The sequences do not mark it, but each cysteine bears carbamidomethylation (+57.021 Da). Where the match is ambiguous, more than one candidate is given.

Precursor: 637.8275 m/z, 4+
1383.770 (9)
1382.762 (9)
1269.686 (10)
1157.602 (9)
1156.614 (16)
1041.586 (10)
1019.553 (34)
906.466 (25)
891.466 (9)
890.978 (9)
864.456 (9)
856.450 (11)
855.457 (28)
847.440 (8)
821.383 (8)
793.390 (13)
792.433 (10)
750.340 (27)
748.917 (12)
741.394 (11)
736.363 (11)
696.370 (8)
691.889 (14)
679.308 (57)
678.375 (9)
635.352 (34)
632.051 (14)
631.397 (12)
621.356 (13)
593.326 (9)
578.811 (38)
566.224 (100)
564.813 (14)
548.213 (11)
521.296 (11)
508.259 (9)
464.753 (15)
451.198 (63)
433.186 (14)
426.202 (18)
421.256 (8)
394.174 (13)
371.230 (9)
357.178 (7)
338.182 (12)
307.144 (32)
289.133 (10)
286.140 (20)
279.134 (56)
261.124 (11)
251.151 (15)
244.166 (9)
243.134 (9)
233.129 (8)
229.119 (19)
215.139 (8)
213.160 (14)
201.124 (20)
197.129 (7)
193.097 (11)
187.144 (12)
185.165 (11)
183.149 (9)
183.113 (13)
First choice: LDGLAEHGIIHLINSGSAALDGSCK
Assignment confidence: very high, 99%
Mods: only the fixed ones; Chemical formula: C108H178N32O37S; Calculated monoisotopic mass: 2547.2751 Da; Mass error: +2.3 ppm; Explained intensity: 64%; Backbone bonds with an ion: 18 of 24; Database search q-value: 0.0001; Observed mass: 2547.281 Da
Peak annotations:
| m/z | ion |
|---|---|
| 201.124 | a_2+ |
| 229.119 | b_2+ |
| 251.151 | IH internal |
| 286.140 | b_3+ |
| 289.133 | y_2-H2O+ |
| 307.144 | y_2+ |
| 357.178 | DGLA internal |
| 394.174 | y_3+ |
| 421.256 | HGII internal |
| 433.186 | y_4-H2O+ |
| 451.198 | y_4+ |
| 548.213 | y_5-H2O+ |
| 566.224 | y_5+ |
| 578.811 | b_11++ |
| 635.352 | b_12++ |
| 679.308 | y_6+ |
| 691.889 | b_13++ |
| 736.363 | b_7+ |
| 748.917 | b_14++ |
| 750.340 | y_7+ |
| 792.433 | b_15++ |
| 793.390 | b_8+ |
| 821.383 | y_8+ |
| 855.457 | b_17-H2O++ |
| 864.456 | b_17++ |
| 890.978 | b_18-H2O++ |
| 891.466 | b_18-NH3++ |
| 906.466 | b_9+ |
| 1019.553 | b_10+ |
| 1156.614 | b_11+ |
| 1269.686 | b_12+ |

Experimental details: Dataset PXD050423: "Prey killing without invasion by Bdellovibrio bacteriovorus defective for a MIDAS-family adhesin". Experimental condition: organism: Escherichia coli prey with Bdellovibrio bacteriovorus predator; strain: B. bacteriovorus HD100 Δbd0875 on E. coli S17-1; material: empty bdelloplasts enriched by Percoll gradient; genotype: predator deletion of bd0875 (MIDAS adhesin). Digestion of the proteins employed trypsin. The peptide ions were fragmented by HCD; the mass spectrometer was Q Exactive.